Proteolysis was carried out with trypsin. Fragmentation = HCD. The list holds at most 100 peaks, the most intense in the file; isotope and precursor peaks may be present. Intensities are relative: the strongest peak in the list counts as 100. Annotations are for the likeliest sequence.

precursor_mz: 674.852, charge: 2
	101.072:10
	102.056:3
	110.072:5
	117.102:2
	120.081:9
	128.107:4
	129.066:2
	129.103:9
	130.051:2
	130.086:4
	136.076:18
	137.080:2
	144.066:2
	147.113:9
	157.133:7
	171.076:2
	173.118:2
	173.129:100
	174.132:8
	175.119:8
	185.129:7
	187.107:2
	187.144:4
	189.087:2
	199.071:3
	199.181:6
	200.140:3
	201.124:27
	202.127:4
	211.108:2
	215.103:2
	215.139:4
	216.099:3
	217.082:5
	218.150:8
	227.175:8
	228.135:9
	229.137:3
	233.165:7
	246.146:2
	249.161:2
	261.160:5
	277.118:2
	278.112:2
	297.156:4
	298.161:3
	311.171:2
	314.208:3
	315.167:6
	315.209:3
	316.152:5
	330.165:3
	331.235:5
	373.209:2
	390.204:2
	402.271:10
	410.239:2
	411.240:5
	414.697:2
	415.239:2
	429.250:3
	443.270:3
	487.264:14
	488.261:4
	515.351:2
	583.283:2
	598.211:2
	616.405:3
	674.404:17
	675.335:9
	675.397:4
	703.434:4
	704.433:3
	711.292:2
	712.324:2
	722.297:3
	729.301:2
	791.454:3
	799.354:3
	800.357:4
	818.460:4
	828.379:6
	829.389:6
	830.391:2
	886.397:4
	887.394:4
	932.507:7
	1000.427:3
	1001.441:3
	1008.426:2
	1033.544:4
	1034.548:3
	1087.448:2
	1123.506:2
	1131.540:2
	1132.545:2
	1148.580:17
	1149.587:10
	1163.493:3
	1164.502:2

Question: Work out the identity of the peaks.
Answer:
129.103	y1-H2O
130.086	y1-NH3
147.113	y1
157.133	int(IA-CO)
171.076	int(ST-H2O)
173.129	a2
174.132	a2 isotope
185.129	int(IA)
187.107	int(VD-CO)
187.144	int(TI-CO)
189.087	int(ST)
199.071	int(DT-H2O)
200.140	y2-H2O
201.124	b2
202.127	b2 isotope
215.103	int(VD)
215.139	int(TI)
216.099	int(TN)
217.082	int(DT)
218.150	y2
314.208	y3-NH3
316.152	b3
331.235	y3
373.209	int(STIA)
402.271	y4
515.351	y5
616.405	y6
703.434	y7
704.433	y7 isotope
818.460	y8
932.507	y9
1033.544	y10
1034.548	y10 isotope
1131.540	b11
1132.545	b11 isotope
1148.580	y11
1149.587	y11 isotope

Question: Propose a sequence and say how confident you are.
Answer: {"TVDTNDSTIALAK": 0.99}

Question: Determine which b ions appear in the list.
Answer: b2, b3 and b11.

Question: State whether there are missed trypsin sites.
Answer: No missed sites.

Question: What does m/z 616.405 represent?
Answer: At m/z 616.405: y6, corresponding to the last 6 residues (TIALAK), charge 1+.

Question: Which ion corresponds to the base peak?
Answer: The signal at m/z 173.129 corresponds to a2, namely the first 2 residues (TV), charge 1+, minus CO.